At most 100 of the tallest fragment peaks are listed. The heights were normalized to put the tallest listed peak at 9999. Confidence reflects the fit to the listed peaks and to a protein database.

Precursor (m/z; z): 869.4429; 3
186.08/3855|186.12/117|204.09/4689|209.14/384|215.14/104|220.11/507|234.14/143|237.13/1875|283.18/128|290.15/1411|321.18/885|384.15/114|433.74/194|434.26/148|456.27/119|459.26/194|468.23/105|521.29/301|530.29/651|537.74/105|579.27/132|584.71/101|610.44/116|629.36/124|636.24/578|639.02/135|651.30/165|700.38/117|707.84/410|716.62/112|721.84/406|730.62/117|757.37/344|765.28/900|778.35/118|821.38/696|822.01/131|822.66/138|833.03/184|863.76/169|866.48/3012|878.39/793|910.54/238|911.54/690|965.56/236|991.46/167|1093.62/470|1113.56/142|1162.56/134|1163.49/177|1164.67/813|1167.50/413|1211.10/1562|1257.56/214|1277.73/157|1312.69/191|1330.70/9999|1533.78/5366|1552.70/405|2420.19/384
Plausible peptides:
#1 K(cam)PVDEYKDC(cam)HLAQVPSHTVVAR (very weak, 35%)
#2 (cam)-KPVDEYKDC(cam)HLAQVPSHTVVAR (very weak, 5%)
Localization is not certain.
Neutral mass: 2605.307 Da
Peak assignments under the best match: 283.18 b2; 433.74 y8²⁺; 721.84 b11²⁺; 757.37 b12²⁺; 821.38 b13²⁺; 863.76 p-NH3³⁺; 866.48 y8; 965.56 y9; 1093.62 y10; 1162.56 y20²⁺; 1164.67 y11; 1211.10 y21²⁺; 1277.73 y12

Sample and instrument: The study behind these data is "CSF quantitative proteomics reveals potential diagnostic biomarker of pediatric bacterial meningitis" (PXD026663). The biological material was derived from Homo sapiens. Sample details: material: cerebrospinal fluid. Protease used: trypsin. The peptides were measured on Q Exactive. Where isotope peaks gave a fragment's charge, it was converted to its singly charged m/z.